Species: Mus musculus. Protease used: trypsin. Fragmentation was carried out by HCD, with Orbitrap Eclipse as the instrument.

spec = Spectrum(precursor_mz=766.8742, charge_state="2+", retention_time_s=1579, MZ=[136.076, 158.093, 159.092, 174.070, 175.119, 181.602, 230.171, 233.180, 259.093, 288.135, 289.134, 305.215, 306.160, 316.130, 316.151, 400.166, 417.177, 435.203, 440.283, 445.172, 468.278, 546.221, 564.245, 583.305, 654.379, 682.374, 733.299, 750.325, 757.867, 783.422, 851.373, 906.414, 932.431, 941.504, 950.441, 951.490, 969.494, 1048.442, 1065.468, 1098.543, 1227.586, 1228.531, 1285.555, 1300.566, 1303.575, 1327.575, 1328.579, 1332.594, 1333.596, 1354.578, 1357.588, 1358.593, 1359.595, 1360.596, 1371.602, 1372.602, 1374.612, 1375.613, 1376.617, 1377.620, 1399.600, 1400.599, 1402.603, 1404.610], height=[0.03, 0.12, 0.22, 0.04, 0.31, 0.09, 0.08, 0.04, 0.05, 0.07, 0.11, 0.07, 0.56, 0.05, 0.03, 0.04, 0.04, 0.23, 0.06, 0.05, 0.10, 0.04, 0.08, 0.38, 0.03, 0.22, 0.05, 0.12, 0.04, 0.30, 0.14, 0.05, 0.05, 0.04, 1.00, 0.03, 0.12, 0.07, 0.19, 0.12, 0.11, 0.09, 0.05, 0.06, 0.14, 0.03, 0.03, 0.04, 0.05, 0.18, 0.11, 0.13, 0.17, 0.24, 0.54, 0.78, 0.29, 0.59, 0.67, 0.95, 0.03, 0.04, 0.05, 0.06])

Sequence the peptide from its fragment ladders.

The precursor ion at m/z 766.8742 carries charge 2+, so its neutral mass is 1531.734 Da.

y fragments, read from the C-terminus, starting with one water and one proton (19.018):
y1 175.119: +156.101 = R
y2 306.160: +131.041 = M
y3 435.203: +129.043 = E
y4 564.245: +129.042 = E
y5 750.325: +186.080 = W
y6 851.373: +101.048 = T
y7 950.441: +99.068 = V
y8 1065.468: +115.027 = D
How far from the last y ion to MH+? 467.27 = Y with the terminal +304.21

b-ion series, N-terminus onward, starting at 1.007 (a proton):
b1 468.278: +467.271 = Y with the terminal +304.21
b2 583.305: +115.027 = D
b3 682.374: +99.069 = V
b4 783.422: +101.048 = T
b5 969.494: +186.072 = W
b6 1098.543: +129.049 = E
b7 1227.586: +129.043 = E
MH+ - H2O - last b ion: 287.14 = a gap that fits M + R, or T + W (order open)

The spectrum matches [+304.2071]-YDVTWEEMR, whose calculated mass is 1531.730 Da.

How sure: almost certain
Assigned peaks:
- y1, 175.119
- y2, 306.160
- y3, 435.203
- y4, 564.245
- y5, 750.325
- y6, 851.373
- y7, 950.441
- y8, 1065.468
- b1, 468.278
- b2, 583.305
- b3, 682.374
- b4, 783.422
- b5, 969.494
- b6, 1098.543
- b7, 1227.586
- y1-NH3, 158.093
- y2-NH3, 289.134
- y5-NH3, 733.299
- y7-H2O, 932.431
- y8-NH3, 1048.442
- b5-H2O, 951.490
- a1, 440.283
- a3, 654.379
- a5, 941.504
- p-H2O^2+, 757.867
- internal EE, 259.093
- internal TW, 288.135
- internal WE, 316.130
- internal DVT, 316.151
- internal TWE, 417.177
- internal WEE, 445.172
- internal TWEE, 546.221
- Y immonium, 136.076
- W immonium, 159.092
- intact tag, 305.215